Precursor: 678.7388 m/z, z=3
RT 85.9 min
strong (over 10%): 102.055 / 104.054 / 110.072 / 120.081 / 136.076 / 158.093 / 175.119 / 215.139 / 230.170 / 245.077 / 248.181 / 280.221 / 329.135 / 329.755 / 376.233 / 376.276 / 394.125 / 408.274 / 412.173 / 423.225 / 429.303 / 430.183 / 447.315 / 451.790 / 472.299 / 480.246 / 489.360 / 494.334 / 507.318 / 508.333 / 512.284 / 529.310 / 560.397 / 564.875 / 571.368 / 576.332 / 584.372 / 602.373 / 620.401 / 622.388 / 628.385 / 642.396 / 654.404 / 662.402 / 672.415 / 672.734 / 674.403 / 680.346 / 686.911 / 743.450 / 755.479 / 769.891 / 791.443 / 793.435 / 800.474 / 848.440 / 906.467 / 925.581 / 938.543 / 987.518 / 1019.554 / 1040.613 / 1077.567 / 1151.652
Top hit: [+229.1629]-K[+229.1629]VESLLDEINFLR
ID confidence: firm
Lower-ranked matches: none
PTMs: a TMT 6/10/11-plex tag on the N-terminus and a TMT 6/10/11-plex tag on K1; Molecular formula: C87[13C]8H158N20[15N]2O26; Calculated monoisotopic mass: 2033.1927 Da; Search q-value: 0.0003; From protein: Internexin neuronal intermediate filament protein, alpha b (INA, A0A669BUY8); Protein's organism: Oreochromis niloticus
Assigned peaks: y1 +R = 175.119; y5 = 662.402; y6 +E = 791.443; y7 +D = 906.467; y8 +L = 1019.554; b3++ +[+229.1629]-K[+229.1629]VE = 408.274; b4++ +S = 451.790; b5++ +L = 508.333; b6++ +L = 564.875; b7++ +D = 622.388; b8++ +E = 686.911; b9++ +I = 743.450; b10++ +N = 800.474; y1-NH3 = 158.093; precursor-H2O+++ = 672.734; E immonium = 102.055; F immonium = 120.081; cleaved tag = 230.170

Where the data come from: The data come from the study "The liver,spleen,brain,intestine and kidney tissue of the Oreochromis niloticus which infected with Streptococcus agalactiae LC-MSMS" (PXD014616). Species: Oreochromis niloticus niloticus. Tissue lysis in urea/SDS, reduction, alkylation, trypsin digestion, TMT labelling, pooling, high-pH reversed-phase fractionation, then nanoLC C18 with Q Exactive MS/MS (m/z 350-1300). The sample: fraction: 5. Proteins were subjected to digestion with trypsin. The instrument was Q Exactive, and the fragmentation method was HCD.